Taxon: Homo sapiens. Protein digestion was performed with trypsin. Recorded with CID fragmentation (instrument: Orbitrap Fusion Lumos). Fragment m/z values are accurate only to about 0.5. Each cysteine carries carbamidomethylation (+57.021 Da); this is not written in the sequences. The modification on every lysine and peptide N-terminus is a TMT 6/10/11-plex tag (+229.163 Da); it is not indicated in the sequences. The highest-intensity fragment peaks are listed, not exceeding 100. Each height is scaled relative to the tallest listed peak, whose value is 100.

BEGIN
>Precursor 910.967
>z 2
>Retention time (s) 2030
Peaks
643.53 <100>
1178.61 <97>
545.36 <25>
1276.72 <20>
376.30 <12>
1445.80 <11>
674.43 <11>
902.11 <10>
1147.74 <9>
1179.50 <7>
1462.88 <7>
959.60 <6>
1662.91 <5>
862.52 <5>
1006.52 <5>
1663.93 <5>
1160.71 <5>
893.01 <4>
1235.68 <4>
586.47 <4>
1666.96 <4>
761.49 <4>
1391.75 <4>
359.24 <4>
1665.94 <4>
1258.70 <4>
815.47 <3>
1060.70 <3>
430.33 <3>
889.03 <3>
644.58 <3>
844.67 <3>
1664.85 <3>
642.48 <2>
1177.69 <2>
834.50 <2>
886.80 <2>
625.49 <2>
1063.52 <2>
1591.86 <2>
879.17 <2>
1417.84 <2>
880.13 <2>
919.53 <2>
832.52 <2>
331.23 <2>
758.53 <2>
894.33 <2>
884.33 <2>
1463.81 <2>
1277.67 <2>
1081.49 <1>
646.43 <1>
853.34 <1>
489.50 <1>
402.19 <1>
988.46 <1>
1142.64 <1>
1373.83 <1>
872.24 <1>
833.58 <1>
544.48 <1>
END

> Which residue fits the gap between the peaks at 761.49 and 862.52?
A gap of 101.03 fits threonine (T), residue mass 101.05.

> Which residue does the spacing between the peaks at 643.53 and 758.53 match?
The spacing of 115.00 matches aspartate (D), whose residue mass is 115.03.

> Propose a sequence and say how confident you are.
EADESTGSGDGPIK
Est. probability: 0.99

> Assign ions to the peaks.
376.30 [y1], 586.47 [y3], 643.53 [y4], 758.53 [y5], 815.47 [y6], 959.60 [y8], 1060.70 [y9], 1147.74 [y10], 1276.72 [y11], 1391.75 [y12], 1462.88 [y13], 359.24 [b1], 430.33 [b2], 545.36 [b3], 674.43 [b4], 761.49 [b5], 862.52 [b6], 919.53 [b7], 1006.52 [b8], 1063.52 [b9], 1178.61 [b10], 1235.68 [b11], 625.49 [y4-H2O], 1258.70 [y11-H2O], 1160.71 [b10-H2O], 834.50 [a6], 1445.80 [b13 or y13-NH3], 902.11 [precursor-H2O++], 644.58 [y4 M+1], 1179.50 [b10 M+1], 1277.67 [y11 M+1], 1463.81 [y13 M+1]

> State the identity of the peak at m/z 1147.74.
The ion at m/z 1147.74 is y10, corresponding to the last 10 residues (STGSGDGPIK), charge 1+.

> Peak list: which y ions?
y1, y3, y4, y5, y6, y8, y9, y10, y11, y12 and y13.

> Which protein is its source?
Calmegin (CLGN, O14967), residues 587 to 600.

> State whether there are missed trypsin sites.
No, none.